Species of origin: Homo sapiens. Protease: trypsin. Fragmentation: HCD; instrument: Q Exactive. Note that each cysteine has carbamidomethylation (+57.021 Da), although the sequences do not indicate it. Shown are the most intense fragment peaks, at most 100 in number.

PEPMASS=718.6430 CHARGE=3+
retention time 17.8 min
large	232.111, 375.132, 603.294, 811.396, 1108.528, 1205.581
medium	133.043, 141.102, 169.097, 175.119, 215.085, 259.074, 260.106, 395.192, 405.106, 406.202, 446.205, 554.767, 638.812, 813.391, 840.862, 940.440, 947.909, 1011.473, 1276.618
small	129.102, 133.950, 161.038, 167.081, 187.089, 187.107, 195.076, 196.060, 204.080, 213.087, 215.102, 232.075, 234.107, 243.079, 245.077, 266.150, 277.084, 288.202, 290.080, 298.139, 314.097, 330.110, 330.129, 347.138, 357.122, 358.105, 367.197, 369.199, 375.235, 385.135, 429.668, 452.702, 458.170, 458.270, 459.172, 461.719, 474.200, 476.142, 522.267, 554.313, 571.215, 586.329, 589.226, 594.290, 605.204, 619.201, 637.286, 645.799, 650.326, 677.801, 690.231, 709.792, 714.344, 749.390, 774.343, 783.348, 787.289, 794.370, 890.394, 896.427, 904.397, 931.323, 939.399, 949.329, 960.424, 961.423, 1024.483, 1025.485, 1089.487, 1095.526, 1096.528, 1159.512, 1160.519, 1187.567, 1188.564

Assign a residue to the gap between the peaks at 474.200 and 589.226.
gap=115.026; residue=aspartate (D); residue mass=115.027

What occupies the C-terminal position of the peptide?
Arginine [R].

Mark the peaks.
175.119: y_1; 369.199: y_3; 554.313: y_5; 714.344: y_6; 811.396: y_7; 406.202: y_7++; 940.440: y_8; 1011.473: y_9; 1108.528: y_10; 554.767: y_10++; 1205.581: y_11; 603.294: y_11++; 1276.618: y_12; 638.812: y_12++; 783.348: y_14++; 840.862: y_15++; 890.394: y_16++; 947.909: y_17++; 260.106: b_2; 375.132: b_3; 474.200: b_4; 589.226: b_5; 949.329: b_8; 794.370: y_7-NH3; 461.719: y_8-H2O++; 1187.567: y_11-H2O; 1188.564: y_11-NH3; 594.290: y_11-H2O++; 774.343: y_14-H2O++; 939.399: y_17-NH3++; 357.122: b_3-H2O; 571.215: b_5-H2O; 931.323: b_8-H2O; 133.043: a_1; 232.111: a_2; 347.138: a_3; 446.205: a_4; 141.102: internal-AP-CO; 169.097: internal-AP; 187.107: internal-VD-CO; 204.080: internal-CA-CO; 215.102: internal-VD; 232.075: internal-CA; 245.077: internal-DE; 266.150: internal-APP; 290.080: internal-EC; 298.139: internal-PAE; 330.129: internal-DVD; 395.192: internal-PPAE; 405.106: internal-DEC; 458.170: internal-ECAP; 459.172: internal-DVDE; 476.142: internal-DECA; 637.286: internal-PCGKGH

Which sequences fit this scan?
* CVDVDECAPPAEPCGKGHR | near certain

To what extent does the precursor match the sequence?
Calc. m/z 718.6436, error -0.8 ppm.

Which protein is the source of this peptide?
Fibulin-1 (FBLN1, P23142), residues 354 to 372.

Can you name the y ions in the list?
y1, y3, y5, y6, y7, y8, y9, y10, y11, y12, y14, y15, y16 and y17.